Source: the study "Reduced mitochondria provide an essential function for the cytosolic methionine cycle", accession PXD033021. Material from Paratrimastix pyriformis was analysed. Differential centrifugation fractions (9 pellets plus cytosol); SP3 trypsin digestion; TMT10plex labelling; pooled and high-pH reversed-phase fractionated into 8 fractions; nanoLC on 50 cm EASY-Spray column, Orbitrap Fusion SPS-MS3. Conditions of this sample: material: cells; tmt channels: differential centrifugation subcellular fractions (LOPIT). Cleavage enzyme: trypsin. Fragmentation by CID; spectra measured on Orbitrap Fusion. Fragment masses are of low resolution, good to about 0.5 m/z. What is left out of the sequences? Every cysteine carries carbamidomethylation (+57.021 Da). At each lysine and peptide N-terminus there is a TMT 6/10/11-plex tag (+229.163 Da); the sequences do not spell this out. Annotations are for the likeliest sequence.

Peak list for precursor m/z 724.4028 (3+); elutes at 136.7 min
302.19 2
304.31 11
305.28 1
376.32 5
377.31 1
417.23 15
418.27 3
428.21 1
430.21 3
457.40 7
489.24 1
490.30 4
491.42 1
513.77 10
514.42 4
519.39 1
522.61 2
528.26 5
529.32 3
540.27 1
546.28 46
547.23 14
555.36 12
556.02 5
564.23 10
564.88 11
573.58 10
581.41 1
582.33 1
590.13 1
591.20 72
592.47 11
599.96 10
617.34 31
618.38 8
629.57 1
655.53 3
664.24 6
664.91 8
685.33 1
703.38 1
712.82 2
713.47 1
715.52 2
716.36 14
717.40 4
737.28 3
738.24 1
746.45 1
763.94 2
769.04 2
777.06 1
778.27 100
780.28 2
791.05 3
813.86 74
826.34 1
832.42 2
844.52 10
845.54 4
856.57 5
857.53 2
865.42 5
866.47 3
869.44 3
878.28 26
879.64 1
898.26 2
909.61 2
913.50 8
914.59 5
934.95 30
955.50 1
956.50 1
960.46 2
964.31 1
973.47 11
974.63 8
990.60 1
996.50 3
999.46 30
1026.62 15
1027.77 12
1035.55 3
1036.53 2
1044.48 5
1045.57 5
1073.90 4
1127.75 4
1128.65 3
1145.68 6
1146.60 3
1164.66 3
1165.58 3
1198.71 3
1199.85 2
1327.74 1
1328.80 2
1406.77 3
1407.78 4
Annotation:
y2 +ER	304.31
y3 +L	417.23
y4 +E	546.28
y5 +A	617.34
y6 +V	716.36
y7 +Q	844.52
y8 +E	973.47
y9 +A	1044.48
y10 +T	1145.68
y10(2+)	573.58
y15(2+)	791.05
b2 +FL	490.30
b6	856.57
b7 +G	913.50
b8 +I	1026.62
b9 +T	1127.75
b10 +A	1198.71
b10(2+)	599.96
b11 +E	1327.74
b13(2+) +QV	778.27
b14(2+) +A	813.86
b15(2+) +E	878.28
b16(2+) +L	934.95
b17(2+) +E	999.46
y4-18	528.26
b9-18(2+)	555.36
b13-18(2+)	769.04
y9-18(2+) or b8(2+)	513.77
b9(2+) or y10-18(2+)	564.23
b10-18(2+) or b3	591.20
y3 M+1	418.27
b2 M+1	491.42
y4 M+1	547.23
y5 M+1	618.38
y6 M+1	717.40
y7 M+1	845.54
b6 M+1	857.53
b7 M+1	914.59
y8 M+1	974.63
b8 M+1	1027.77
b9 M+1	1128.65
y10 M+1	1146.60
b10 M+1	1199.85
Top candidate: FLTPPAGITAEQVAELER (99%)
Modifications: only the fixed ones
Chemical formula: C95[13C]4H160N23[15N]O30
Mass error: +1.3 ppm
Share of listed intensity explained: 81%
Bond coverage: 14 of 17
Taxon: Paratrimastix pyriformis
Observed mass: 2170.187 Da
Residues the ladder does not order: F1-L2, P4-A6